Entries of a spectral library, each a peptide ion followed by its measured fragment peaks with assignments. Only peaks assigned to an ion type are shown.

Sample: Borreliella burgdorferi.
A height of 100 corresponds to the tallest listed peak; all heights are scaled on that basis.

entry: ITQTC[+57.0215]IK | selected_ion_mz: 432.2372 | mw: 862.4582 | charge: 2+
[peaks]
> (74.060, 4) <T immonium>
> (84.045, 3) <Q-17 immonium>
> (84.081, 3) <K-17 immonium>
> (86.097, 100) <L/I immonium>
> (101.071, 5) <Q immonium>
> (129.103, 6) <y1-18>
> (130.087, 3) <y1-17>
> (133.043, 4) <C(cam) immonium>
> (147.113, 7) <y1>
> (187.145, 23) <a2>
> (212.103, 4) <int TQ-18>
> (215.139, 8) <b2>
> (230.114, 11) <int TQ>
> (260.198, 7) <y2>
> (262.086, 7) <int TC[+57.0215]>
> (316.166, 3) <y5-18^2>
> (331.162, 3) <int TQT>
> (372.135, 4) <int QTC[+57.0215]-18>
> (375.171, 2) <int TC[+57.0215]I>
> (390.145, 4) <int QTC[+57.0215]>
> (420.229, 13) <y3>
> (491.194, 4) <int TQTC[+57.0215]>
> (521.277, 25) <y4>
> (631.325, 10) <y5-18>
> (632.311, 17) <y5-17>
> (649.336, 19) <y5>
> (732.373, 5) <y6-18>
> (750.383, 45) <y6>
$$$$
Confidence in the match: 99%

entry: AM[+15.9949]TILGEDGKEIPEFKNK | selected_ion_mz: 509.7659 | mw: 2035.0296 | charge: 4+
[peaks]
> (120.081, 32) <F immonium>
> (129.103, 63) <y1-18>
> (147.113, 14) <y1>
> (155.082, 13) <b2-64>
> (186.124, 10) <int GK>
> (187.144, 100) <int TI-28>
> (197.129, 16) <int TI-18>
> (215.139, 35) <int TI>
> (219.080, 31) <b2>
> (261.156, 31) <y2>
> (268.664, 13) <y4^2>
> (276.172, 10) <int FK>
> (302.118, 11) <b3-18>
> (320.128, 16) <b3>
> (381.712, 32) <y6^2>
> (389.252, 15) <y3>
> (397.225, 10) <y10^3>
> (502.266, 11) <int PEFK>
> (535.282, 13) <y14^3>
> (536.321, 30) <y4>
> (595.334, 11) <y10^2>
> (652.848, 13) <y11^2>
> (665.364, 13) <y5>
> (745.393, 11) <y6-17>
> (745.879, 69) <y13^2>
> (762.416, 90) <y6>
> (793.915, 13) <y14-17^2>
> (802.422, 76) <y14^2>
> (875.499, 15) <y7>
> (1004.542, 19) <y8>
$$$$
Confidence in the match: 99%

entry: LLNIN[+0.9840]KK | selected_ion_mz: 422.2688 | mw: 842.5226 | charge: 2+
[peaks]
> (84.081, 13) <K-17 immonium>
> (86.097, 100) <L/I immonium>
> (129.102, 23) <y1-18>
> (130.086, 5) <y1-17>
> (147.113, 9) <y1>
> (199.181, 39) <a2>
> (200.140, 8) <int LN-28>
> (227.176, 10) <b2>
> (228.135, 13) <int LN>
> (244.130, 10) <int N[+0.9840]K>
> (257.198, 3) <y2-18>
> (258.181, 1) <y2-17>
> (275.208, 22) <y2>
> (341.219, 6) <b3>
> (343.162, 5) <int NIN[+0.9840]>
> (357.214, 2) <y6-17^2>
> (365.727, 3) <y6^2>
> (372.225, 2) <y3-18>
> (390.235, 12) <y3>
> (456.246, 4) <int LNIN[+0.9840]>
> (503.320, 7) <y4>
> (600.337, 6) <y5-17>
> (617.362, 44) <y5>
> (713.425, 2) <y6-17>
> (730.447, 29) <y6>
$$$$
Confidence in the match: 99%